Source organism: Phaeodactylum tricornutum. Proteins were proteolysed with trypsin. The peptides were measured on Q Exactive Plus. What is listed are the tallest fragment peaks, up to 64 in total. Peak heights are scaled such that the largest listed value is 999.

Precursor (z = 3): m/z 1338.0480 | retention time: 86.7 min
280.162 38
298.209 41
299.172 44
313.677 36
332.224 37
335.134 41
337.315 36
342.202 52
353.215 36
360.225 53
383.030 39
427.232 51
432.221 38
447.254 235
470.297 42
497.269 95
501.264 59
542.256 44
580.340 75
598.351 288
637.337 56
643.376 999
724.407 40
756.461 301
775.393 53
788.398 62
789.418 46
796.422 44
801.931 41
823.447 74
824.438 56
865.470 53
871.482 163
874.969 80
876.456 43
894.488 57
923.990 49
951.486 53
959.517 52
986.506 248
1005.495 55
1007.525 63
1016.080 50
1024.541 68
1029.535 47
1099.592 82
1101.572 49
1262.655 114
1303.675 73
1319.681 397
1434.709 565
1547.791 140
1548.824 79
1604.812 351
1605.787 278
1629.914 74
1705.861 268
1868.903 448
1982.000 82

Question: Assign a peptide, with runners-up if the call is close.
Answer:
  EVLKQPQNSPLSVAQQVALIYTGIN[Deamidated]GYLDDLPVSNVK (prob. 0.99)

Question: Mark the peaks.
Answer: 643.376 y(6); 1434.709 y(13); 1868.903 y(17); 1319.681 y(12); 1604.812 y(15); 756.461 y(7); 598.351 b(5); 1705.861 y(16); 986.506 y(9); 447.254 y(4); 871.482 y(8); 1547.791 y(14); 1262.655 y(11); 497.269 internal PVSNV; 1099.592 y(10); 1982.000 y(18); 580.340 b(5)-H2O; 1303.675 b(12)-H2O; 1024.541 b(9); 1007.525 b(9)-NH3; 865.470 b(16)-H2O^2; 360.225 y(3); 959.517 b(18)^2; 342.202 b(3); 427.232 internal VAQQ; 1016.080 b(19)^2; 923.990 b(17)^2; 299.172 internal VAQ; 470.297 b(4); 801.931 b(15)-NH3^2; 298.209 internal ALI; 313.677 y(6)-NH3^2

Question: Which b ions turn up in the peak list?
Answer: b3, b4, b5, b9, b17, b18 and b19.

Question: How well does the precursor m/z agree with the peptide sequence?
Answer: By calculation the m/z is 1338.0474, which means an error of +0.4 ppm.

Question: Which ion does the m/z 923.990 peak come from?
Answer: Assignment for m/z 923.990: b(17)^2, i.e. the first 17 residues (EVLKQPQNSPLSVAQQV), charge 2+.